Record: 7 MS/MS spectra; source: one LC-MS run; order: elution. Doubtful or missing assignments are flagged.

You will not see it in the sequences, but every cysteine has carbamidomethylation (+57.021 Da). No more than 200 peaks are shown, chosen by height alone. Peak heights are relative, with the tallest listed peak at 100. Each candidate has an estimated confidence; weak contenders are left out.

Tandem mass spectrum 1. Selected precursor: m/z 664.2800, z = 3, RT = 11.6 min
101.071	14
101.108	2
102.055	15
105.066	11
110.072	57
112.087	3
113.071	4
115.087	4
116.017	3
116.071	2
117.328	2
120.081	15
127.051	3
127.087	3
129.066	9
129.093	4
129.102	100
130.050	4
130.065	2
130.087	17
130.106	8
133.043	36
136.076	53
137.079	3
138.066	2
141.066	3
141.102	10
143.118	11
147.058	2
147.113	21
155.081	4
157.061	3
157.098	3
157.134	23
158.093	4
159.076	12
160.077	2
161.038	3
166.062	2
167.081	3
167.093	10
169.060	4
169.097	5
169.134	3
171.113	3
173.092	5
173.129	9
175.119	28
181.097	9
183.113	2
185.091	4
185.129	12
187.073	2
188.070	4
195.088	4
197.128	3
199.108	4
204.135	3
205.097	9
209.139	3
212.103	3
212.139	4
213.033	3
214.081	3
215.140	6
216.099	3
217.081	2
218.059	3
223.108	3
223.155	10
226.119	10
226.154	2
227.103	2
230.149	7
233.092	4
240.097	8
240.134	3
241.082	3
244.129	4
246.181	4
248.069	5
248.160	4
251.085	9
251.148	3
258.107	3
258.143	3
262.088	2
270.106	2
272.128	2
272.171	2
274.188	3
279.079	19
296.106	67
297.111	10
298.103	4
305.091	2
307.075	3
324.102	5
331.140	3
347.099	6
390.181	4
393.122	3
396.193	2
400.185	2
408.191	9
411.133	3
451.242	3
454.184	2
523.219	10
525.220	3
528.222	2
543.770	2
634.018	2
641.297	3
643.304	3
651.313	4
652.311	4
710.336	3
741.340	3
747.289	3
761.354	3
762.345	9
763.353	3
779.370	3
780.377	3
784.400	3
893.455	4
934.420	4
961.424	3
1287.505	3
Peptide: CYSCGEFGHIQKDCTK isolated at M+1
Match probability: 0.90
Peaks accounted for: 101.071 is Imm-Q | 101.108 is Imm-K | 102.055 is Imm-E | 110.072 is Imm-H | 116.071 is y2-NH3^2 | 120.081 is Imm-F | 129.102 is y1-H2O | 130.087 is y1-NH3 | 133.043 is a1 | 136.076 is Imm-Y | 137.079 is Imm-Y M+1 | 147.113 is y1 | 230.149 is y2-H2O | 248.160 is y2 | 296.106 is a2 | 297.111 is a2 M+1 | 305.091 is int(SCG) | 324.102 is b2 | 347.099 is int(CGE) | 390.181 is y3-H2O | 393.122 is b3-H2O | 408.191 is y3 | 411.133 is b3 | 523.219 is y4 | 543.770 is y9^2 | 651.313 is y5 | 652.311 is y5 M+1 | 710.336 is y12^2 | 761.354 is y6-H2O | 762.345 is y6-NH3 | 763.353 is y6-NH3 M+1 | 779.370 is y6 | 780.377 is y6 M+1

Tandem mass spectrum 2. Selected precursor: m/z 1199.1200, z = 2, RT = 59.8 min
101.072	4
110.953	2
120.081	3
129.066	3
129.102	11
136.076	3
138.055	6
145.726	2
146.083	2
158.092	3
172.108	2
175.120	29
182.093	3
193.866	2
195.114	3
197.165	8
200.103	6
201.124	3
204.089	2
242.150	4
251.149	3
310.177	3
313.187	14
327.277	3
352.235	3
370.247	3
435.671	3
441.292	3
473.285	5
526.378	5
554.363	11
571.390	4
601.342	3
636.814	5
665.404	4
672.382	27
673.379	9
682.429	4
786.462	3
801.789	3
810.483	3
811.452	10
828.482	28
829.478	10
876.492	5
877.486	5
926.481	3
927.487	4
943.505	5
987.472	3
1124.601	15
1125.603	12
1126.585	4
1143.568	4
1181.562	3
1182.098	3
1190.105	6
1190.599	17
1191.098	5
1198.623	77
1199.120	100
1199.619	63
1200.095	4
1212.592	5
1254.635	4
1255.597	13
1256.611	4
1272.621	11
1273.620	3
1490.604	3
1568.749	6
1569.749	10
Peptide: KIQALQQQADEAEDRAQGLQR isolated at M+1
Match probability: 0.90
Peaks accounted for: 101.072 is Imm-Q | 158.092 is y1-NH3 | 172.108 is int(QA-CO) | 175.120 is y1 | 200.103 is int(QA) | 242.150 is int(IQ) | 313.187 is int(IQA) | 352.235 is b3-H2O | 370.247 is b3 | 473.285 is y4 | 554.363 is b5 | 601.342 is y5 | 636.814 is y11^2 | 665.404 is b6-NH3 | 672.382 is y6 | 682.429 is b6 | 810.483 is b7 | 811.452 is y7-NH3 | 828.482 is y7 | 926.481 is y8-NH3 | 927.487 is y8-NH3 M+1 | 943.505 is y8 | 1124.601 is b10 | 1125.603 is b10 M+1 | 1143.568 is y10 | 1190.105 is p-NH3^2 | 1190.599 is p-NH3^2 M+1 | 1191.098 is p-NH3^2 M+2 | 1198.623 is p^2 | 1199.120 is p^2 M+1 | 1199.619 is p^2 M+2 | 1254.635 is y11-H2O | 1255.597 is y11-NH3 | 1272.621 is y11 | 1273.620 is y11 M+1 | 1568.749 is b14 | 1569.749 is y14-NH3

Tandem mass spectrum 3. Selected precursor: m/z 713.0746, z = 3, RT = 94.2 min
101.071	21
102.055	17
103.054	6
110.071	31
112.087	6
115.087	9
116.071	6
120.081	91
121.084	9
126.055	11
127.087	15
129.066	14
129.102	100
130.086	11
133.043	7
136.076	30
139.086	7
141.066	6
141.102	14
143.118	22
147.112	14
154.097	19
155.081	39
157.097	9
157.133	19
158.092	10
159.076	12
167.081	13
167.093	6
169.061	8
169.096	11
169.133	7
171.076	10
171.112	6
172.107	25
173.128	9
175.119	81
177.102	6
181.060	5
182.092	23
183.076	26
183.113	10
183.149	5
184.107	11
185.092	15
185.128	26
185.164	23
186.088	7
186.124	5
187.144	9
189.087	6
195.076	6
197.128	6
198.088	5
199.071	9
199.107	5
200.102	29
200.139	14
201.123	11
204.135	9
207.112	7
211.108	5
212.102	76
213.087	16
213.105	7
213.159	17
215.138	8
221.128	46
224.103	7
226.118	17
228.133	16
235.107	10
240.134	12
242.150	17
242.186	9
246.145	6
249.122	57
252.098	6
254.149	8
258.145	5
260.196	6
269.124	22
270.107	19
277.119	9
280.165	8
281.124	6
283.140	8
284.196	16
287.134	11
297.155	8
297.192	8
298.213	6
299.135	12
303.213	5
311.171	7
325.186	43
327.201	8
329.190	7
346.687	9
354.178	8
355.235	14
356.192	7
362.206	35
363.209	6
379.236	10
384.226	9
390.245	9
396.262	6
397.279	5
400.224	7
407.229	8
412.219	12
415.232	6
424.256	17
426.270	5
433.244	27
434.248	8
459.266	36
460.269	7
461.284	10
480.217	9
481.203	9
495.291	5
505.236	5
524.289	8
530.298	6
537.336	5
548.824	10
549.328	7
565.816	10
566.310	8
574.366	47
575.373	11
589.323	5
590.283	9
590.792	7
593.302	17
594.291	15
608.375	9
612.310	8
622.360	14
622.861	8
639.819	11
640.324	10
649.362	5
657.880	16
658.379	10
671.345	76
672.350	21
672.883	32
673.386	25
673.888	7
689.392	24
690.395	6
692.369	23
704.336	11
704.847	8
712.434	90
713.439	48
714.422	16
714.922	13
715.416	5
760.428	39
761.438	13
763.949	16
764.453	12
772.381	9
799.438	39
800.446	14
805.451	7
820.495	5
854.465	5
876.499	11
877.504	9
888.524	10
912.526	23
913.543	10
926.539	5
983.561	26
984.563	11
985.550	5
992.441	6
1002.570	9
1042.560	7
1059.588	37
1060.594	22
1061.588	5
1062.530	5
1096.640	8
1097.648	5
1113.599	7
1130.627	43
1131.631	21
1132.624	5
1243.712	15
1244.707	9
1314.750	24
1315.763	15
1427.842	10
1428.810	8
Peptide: QASPNIVIALAGNKADLASKR
Match probability: 0.99
Peaks accounted for: 101.071 is a1 | 112.087 is Imm-R-NH3 | 158.092 is y1-NH3 | 172.107 is a2 | 175.119 is y1 | 182.092 is b2-H2O | 183.076 is b2-NH3 | 200.102 is b2 | 242.150 is int(LAG) | 269.124 is b3-H2O | 270.107 is b3-NH3 | 281.124 is int(SPN-H2O) | 284.196 is int(VIA) | 287.134 is b3 | 298.213 is int(IAL) | 299.135 is int(SPN) | 303.213 is y2 | 325.186 is int(PNI) | 327.201 is int(NIV) | 356.192 is int(LAGN) | 390.245 is y3 | 397.279 is int(IVIA) | 412.219 is int(SPNI) | 424.256 is int(PNIV) | 461.284 is y4 | 480.217 is b5-H2O | 481.203 is b5-NH3 | 530.298 is y10^2 | 537.336 is int(PNIVI) | 565.816 is y11^2 | 574.366 is y5 | 575.373 is y5 M+1 | 593.302 is b6-H2O | 594.291 is b6-NH3 | 608.375 is int(PNIVIA) | 622.360 is y12^2 | 622.861 is y12^2 M+1 | 649.362 is y13-NH3^2 | 657.880 is y13^2 | 658.379 is y13^2 M+1 | 689.392 is y6 | 690.395 is y6 M+1 | 692.369 is b7-H2O | 760.428 is y7 | 763.949 is y15^2 | 764.453 is y15^2 M+1 | 805.451 is b8-H2O | 820.495 is y16^2 | 876.499 is b9-H2O | 877.504 is b9-H2O M+1 | 888.524 is y8 | 985.550 is y9-NH3 | 1002.570 is y9 | 1042.560 is y10-NH3 | 1059.588 is y10 | 1060.594 is y10 M+1 | 1113.599 is y11-NH3 | 1130.627 is y11 | 1131.631 is y11 M+1 | 1243.712 is y12 | 1244.707 is y12 M+1 | 1314.750 is y13 | 1315.763 is y13 M+1 | 1427.842 is y14

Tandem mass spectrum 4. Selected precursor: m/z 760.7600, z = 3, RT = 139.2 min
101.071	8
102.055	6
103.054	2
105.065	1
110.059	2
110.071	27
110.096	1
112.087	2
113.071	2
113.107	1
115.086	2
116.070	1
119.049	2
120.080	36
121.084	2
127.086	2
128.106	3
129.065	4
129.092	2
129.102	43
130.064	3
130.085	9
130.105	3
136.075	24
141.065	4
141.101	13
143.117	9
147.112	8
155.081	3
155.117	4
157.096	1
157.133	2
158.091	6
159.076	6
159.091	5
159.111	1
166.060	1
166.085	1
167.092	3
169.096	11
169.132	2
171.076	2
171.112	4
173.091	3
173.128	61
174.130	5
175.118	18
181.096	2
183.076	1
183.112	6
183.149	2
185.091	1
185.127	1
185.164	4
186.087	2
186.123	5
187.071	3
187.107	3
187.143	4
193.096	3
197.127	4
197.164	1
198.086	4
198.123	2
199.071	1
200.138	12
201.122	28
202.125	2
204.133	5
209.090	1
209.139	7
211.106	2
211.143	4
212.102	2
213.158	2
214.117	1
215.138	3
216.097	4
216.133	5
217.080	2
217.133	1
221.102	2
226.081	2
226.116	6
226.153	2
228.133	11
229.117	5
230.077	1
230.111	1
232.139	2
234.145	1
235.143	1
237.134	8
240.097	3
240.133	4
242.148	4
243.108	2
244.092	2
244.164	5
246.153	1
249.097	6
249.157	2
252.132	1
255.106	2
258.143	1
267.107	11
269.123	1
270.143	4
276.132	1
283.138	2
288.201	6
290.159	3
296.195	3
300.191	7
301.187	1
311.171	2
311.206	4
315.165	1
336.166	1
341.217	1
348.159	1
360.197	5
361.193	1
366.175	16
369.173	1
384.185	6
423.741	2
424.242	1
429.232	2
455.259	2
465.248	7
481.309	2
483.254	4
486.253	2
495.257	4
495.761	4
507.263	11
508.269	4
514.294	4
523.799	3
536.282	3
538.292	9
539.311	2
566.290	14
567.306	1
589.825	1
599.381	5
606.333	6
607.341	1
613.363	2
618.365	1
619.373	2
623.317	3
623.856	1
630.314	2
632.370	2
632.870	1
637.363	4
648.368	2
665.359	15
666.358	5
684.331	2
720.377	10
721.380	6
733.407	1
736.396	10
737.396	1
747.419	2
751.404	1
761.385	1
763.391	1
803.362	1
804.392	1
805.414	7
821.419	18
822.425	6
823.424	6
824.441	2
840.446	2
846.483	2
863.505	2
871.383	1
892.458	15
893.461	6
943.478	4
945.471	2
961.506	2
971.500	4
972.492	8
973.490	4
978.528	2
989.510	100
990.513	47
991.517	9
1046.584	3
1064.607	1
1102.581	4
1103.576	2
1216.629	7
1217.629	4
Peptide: SIVEHVASKLNIPATNVFANR
Match probability: 0.90
Peaks accounted for: 102.055 is Imm-E | 110.071 is Imm-H | 112.087 is Imm-R-NH3 | 120.080 is Imm-F | 121.084 is Imm-F M+1 | 141.065 is int(AS-H2O) | 141.101 is int(PA-CO) | 143.117 is int(VA-CO) | 155.081 is int(AT-H2O) | 158.091 is y1-NH3 | 159.076 is int(AS) | 169.096 is int(PA) | 171.112 is int(VA) | 173.091 is int(AT) | 173.128 is a2 | 174.130 is a2 M+1 | 175.118 is y1 | 183.112 is b2-H2O | 183.149 is int(IP-CO) | 185.164 is int(IV-CO) | 186.087 is int(AN) | 186.123 is int(NV-CO) | 198.086 is int(TN-H2O) | 198.123 is int(SK-H2O) | 200.138 is int(LN-CO) | 201.122 is b2 | 202.125 is b2 M+1 | 209.139 is int(HV-CO) | 211.106 is int(VE-H2O) | 211.143 is int(IP) | 213.158 is int(IV) | 214.117 is int(NV) | 216.097 is int(TN) | 216.133 is int(SK) | 228.133 is int(LN) | 229.117 is int(VE) | 237.134 is int(HV) | 240.133 is int(VAS-H2O) | 249.097 is int(EH-H2O) | 252.132 is int(PAT-H2O) | 258.143 is int(VAS) | 267.107 is int(EH) | 270.143 is int(PAT) | 300.191 is b3 | 315.165 is int(TNV) | 341.217 is int(LNI) | 360.197 is y3 | 366.175 is int(VEH) | 384.185 is int(PATN) | 429.232 is b4 | 483.254 is int(PATNV) | 486.253 is y9-H2O^2 | 495.257 is y9^2 | 495.761 is y9^2 M+1 | 507.263 is y4 | 508.269 is y4 M+1 | 523.799 is b10-H2O^2 | 538.292 is a5 | 566.290 is b5 | 589.825 is b11^2 | 606.333 is y5 | 607.341 is y5 M+1 | 637.363 is b12-H2O^2 | 665.359 is b6 | 666.358 is b6 M+1 | 720.377 is y6 | 721.380 is y6 M+1 | 736.396 is b7 | 737.396 is b7 M+1 | 804.392 is y7-NH3 | 805.414 is b8-H2O | 821.419 is y7 | 822.425 is y7 M+1 | 823.424 is b8 | 892.458 is y8 | 893.461 is y8 M+1 | 971.500 is y9-H2O | 972.492 is y9-NH3 | 973.490 is y9-NH3 M+1 | 989.510 is y9 | 990.513 is y9 M+1 | 991.517 is y9 M+2 | 1046.584 is b10-H2O | 1064.607 is b10 | 1102.581 is y10 | 1103.576 is y10 M+1 | 1216.629 is y11 | 1217.629 is y11 M+1

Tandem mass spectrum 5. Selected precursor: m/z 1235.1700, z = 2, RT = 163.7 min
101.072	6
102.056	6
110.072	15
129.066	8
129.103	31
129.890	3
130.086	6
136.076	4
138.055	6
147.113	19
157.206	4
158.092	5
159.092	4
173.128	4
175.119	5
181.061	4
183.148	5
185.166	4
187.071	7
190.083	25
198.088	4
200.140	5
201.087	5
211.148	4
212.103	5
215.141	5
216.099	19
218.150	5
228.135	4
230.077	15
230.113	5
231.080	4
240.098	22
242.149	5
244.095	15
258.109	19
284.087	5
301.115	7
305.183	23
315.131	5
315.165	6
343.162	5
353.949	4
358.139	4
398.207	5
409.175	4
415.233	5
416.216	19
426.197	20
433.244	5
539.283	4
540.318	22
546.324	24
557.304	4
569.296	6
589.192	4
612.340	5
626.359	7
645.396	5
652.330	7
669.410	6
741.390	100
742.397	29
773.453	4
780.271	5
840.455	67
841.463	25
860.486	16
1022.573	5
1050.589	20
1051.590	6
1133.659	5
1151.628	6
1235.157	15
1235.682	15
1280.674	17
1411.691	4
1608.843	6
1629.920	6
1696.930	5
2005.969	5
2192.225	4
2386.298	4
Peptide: VALRGEDVPLTEQTVSQVLQSAK isolated at M+1
Match probability: 0.90
Peaks accounted for: 101.072 is Imm-Q | 102.056 is Imm-E | 129.103 is y1-H2O | 130.086 is y1-NH3 | 147.113 is y1 | 187.071 is int(GE) | 198.088 is int(SQ-H2O) | 200.140 is y2-H2O | 212.103 is int(QT-H2O) | 215.141 is int(LT) | 216.099 is int(SQ) | 218.150 is y2 | 228.135 is int(QV) | 230.113 is int(QT) | 240.098 is int(EQ-H2O) | 242.149 is int(LQ) | 258.109 is int(EQ) | 305.183 is y3 | 315.165 is int(VSQ) | 415.233 is y4-H2O | 416.216 is y4-NH3 | 433.244 is y4 | 546.324 is y5 | 569.296 is int(PLTEQ) | 626.359 is b6 | 645.396 is y6 | 741.390 is b7 | 742.397 is b7 M+1 | 773.453 is y7 | 840.455 is b8 | 841.463 is b8 M+1 | 860.486 is y8 | 1050.589 is b10 | 1051.590 is b10 M+1 | 1151.628 is b11 | 1280.674 is b12 | 1608.843 is b15

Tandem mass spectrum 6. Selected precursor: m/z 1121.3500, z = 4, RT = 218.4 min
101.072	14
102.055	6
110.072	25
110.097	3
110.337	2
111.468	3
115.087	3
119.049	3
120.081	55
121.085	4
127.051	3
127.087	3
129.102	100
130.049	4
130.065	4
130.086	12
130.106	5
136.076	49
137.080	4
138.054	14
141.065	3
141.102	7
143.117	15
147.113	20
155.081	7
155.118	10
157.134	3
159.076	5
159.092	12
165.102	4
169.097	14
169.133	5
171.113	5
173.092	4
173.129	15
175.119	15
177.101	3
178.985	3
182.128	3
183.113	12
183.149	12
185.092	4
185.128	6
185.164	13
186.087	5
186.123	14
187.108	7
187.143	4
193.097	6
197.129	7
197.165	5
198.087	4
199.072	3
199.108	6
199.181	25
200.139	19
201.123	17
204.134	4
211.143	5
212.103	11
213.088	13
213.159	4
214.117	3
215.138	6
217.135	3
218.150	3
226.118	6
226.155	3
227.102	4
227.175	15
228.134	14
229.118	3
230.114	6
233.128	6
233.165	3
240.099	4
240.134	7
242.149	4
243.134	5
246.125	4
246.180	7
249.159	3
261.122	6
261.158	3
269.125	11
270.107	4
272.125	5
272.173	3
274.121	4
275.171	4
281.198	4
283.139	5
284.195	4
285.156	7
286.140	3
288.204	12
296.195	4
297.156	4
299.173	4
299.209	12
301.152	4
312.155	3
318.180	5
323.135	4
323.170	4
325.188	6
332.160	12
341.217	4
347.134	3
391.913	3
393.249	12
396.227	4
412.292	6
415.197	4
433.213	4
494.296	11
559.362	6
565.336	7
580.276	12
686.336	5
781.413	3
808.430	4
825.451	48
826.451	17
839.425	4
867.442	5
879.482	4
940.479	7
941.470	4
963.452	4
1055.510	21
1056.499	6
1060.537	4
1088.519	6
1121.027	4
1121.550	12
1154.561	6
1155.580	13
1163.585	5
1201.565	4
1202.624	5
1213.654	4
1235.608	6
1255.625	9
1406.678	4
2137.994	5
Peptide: KAVLFCLSEDKKNIILEEGKEILVGDVGQTVDDPYATFVK isolated at M+1
Match probability: 0.85
Peaks accounted for: 101.072 is Imm-Q | 102.055 is Imm-E | 120.081 is Imm-F | 121.085 is Imm-F M+1 | 129.102 is y1-H2O | 130.086 is y1-NH3 | 136.076 is Imm-Y | 137.080 is Imm-Y M+1 | 141.102 is b3-H2O^2 | 147.113 is y1 | 182.128 is b2-H2O | 183.113 is b2-NH3 | 197.129 is y3^2 | 200.139 is b2 | 246.180 is y2 | 272.125 is int(VGD) | 281.198 is b3-H2O | 284.195 is int(AVL) | 285.156 is int(VGQ) | 299.209 is b3 | 332.160 is int(PYA) | 341.217 is int(NII) | 393.249 is y3 | 412.292 is b4 | 494.296 is y4 | 559.362 is b5 | 565.336 is y5 | 580.276 is int(PYATF) | 808.430 is y7-NH3 | 825.451 is y7 | 826.451 is y7 M+1 | 940.479 is y8 | 1055.510 is y9 | 1154.561 is y10 | 1163.585 is b10 | 1255.625 is y11

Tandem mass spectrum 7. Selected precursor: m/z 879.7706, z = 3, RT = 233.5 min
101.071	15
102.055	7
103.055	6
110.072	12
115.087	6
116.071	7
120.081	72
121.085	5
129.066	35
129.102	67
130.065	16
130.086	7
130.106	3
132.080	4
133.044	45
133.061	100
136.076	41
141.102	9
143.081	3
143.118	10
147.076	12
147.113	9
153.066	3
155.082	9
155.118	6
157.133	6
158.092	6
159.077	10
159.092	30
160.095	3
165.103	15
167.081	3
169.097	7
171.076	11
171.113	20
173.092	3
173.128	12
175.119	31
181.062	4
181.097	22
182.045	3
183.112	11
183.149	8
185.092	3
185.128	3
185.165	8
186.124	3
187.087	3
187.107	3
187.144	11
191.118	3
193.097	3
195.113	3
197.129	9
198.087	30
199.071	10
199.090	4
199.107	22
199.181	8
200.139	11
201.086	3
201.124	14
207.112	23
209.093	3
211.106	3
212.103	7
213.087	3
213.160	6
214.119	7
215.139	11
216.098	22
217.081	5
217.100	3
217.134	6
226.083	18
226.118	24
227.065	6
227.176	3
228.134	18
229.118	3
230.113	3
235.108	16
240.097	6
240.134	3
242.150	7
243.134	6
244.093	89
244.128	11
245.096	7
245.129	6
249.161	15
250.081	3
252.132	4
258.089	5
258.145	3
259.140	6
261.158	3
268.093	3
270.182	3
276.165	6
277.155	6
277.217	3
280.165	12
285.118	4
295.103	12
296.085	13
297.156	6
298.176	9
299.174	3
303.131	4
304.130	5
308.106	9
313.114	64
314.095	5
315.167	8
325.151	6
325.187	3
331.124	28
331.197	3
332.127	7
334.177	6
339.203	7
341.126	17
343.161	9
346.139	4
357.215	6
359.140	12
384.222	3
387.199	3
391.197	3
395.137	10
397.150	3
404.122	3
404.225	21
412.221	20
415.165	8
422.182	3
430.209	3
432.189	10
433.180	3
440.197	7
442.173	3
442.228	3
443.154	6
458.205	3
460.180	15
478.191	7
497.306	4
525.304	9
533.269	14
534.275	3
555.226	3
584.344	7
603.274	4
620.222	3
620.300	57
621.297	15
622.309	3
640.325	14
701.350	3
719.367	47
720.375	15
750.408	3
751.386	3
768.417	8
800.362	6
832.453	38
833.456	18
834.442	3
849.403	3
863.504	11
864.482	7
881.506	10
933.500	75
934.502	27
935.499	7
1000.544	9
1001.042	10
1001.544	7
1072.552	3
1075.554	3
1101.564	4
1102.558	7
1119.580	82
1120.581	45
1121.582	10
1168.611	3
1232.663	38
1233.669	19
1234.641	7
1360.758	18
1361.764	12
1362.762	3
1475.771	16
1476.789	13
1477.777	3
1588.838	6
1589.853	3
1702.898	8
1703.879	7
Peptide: N(deam)QSFCPTVNLDKLWTLVSEQTR
Match probability: 0.80
Not ruled out: NQ(deam)SFCPTVNLDKLWTLVSEQTR 0.20
Localization is not certain.
Peaks accounted for for the leading candidate: 101.071 is Imm-Q | 102.055 is Imm-E | 120.081 is Imm-F | 121.085 is Imm-F M+1 | 133.044 is Imm-C(cam) | 158.092 is y1-NH3 | 159.092 is Imm-W | 160.095 is Imm-W M+1 | 169.097 is int(VS-H2O) | 171.113 is int(PT-CO) | 173.128 is int(TV-CO) | 175.119 is y1 | 181.097 is int(PT-H2O) | 183.112 is int(TV-H2O) | 185.165 is int(LV-CO) | 186.124 is int(VN-CO) | 187.107 is int(VS) | 187.144 is int(TL-CO) | 197.129 is int(TL-H2O) | 199.071 is int(SE-H2O) | 199.107 is int(PT) | 200.139 is int(NL-CO) | 201.124 is int(TV) | 207.112 is int(SF-CO) | 212.103 is int(QT-H2O) | 213.160 is int(LV) | 214.119 is int(VN) | 215.139 is int(TL) | 216.098 is a2 | 217.081 is int(SE) | 217.100 is a2 M+1 | 226.083 is b2-H2O | 227.065 is b2-NH3 | 228.134 is int(NL) | 229.118 is int(LD) | 230.113 is int(QT) | 235.108 is int(SF) | 244.093 is b2 | 244.128 is int(DK) | 245.096 is b2 M+1 | 258.089 is int(CP) | 259.140 is y2-NH3 | 276.165 is y2 | 280.165 is int(PTV-H2O) | 297.156 is int(TVN-H2O) | 298.176 is int(PTV) | 303.131 is a3 | 308.106 is int(FC) | 313.114 is b3-H2O | 314.095 is b3-NH3 | 315.167 is int(TVN) | 331.124 is b3 | 332.127 is b3 M+1 | 341.126 is int(CPT-H2O) | 343.161 is int(NLD) | 357.215 is int(LDK) | 359.140 is int(CPT) | 387.199 is y3-NH3 | 395.137 is int(SFC) | 404.225 is y3 | 412.221 is int(PTVN) | 442.228 is int(VNLD) | 458.205 is int(CPTV) | 460.180 is b4-H2O | 478.191 is b4 | 525.304 is int(PTVNL) | 533.269 is y4 | 534.275 is y4 M+1 | 603.274 is y5-NH3 | 620.300 is y5 | 621.297 is y5 M+1 | 640.325 is int(PTVNLD) | 719.367 is y6 | 720.375 is y6 M+1 | 832.453 is y7 | 833.456 is y7 M+1 | 933.500 is y8 | 934.502 is y8 M+1 | 935.499 is y8 M+2 | 1000.544 is y17^2 | 1001.042 is y17^2 M+1 | 1001.544 is y17^2 M+2 | 1101.564 is y9-H2O | 1102.558 is y9-NH3 | 1119.580 is y9 | 1120.581 is y9 M+1 | 1121.582 is y9 M+2 | 1232.663 is y10 | 1233.669 is y10 M+1 | 1360.758 is y11 | 1361.764 is y11 M+1 | 1362.762 is y11 M+2 | 1702.898 is y14

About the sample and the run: The sample under study is from Homo sapiens. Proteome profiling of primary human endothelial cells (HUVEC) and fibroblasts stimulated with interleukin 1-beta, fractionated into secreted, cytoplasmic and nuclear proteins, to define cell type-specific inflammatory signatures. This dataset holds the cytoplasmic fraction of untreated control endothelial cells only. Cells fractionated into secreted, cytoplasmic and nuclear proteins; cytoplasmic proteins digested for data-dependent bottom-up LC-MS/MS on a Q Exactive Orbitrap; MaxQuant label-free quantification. Conditions of this sample: strain: HUVEC (primary human umbilical vein endothelial cells); material: endothelial cells; extract: cytoplasmic protein fraction; treatment: untreated control; method: Q Exactive, data-dependent acquisition, label-free. Proteolysis: trypsin. Ion dissociation was performed by HCD.